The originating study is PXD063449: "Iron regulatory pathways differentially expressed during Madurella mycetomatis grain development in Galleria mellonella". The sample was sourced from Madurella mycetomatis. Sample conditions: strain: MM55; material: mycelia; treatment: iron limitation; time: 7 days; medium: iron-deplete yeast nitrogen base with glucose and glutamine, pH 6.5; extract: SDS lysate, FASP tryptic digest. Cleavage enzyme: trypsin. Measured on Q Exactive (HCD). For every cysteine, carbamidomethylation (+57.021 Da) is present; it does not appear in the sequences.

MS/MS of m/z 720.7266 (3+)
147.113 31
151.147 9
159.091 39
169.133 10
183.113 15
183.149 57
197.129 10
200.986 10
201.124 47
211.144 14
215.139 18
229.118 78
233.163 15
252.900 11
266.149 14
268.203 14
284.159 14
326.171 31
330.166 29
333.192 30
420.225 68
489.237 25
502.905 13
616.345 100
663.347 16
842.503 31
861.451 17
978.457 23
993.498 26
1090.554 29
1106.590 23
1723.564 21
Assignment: IDLPLDQGSLEHLLPVSWK
Estimated confidence: 90%
Chemical formula: C100H158N24O29
Intensity explained: 65%
Species: Madurella mycetomatis
Observed mass: 2159.158 Da
Order taken from the database: I1-D2, L3-L14, P15-V16
Identified fragments: y1 (147.113), immonium W (159.091), internal-PV-CO (169.133), internal-LP-CO (183.149), internal-PV (197.129), a2 (201.124), internal-LP (211.144), b2 (229.118), internal-PVS-H2O (266.149), internal-PVS (284.159), internal-DLP (326.171), internal-SLE (330.166), y2 (333.192), y3 (420.225), y5 (616.345)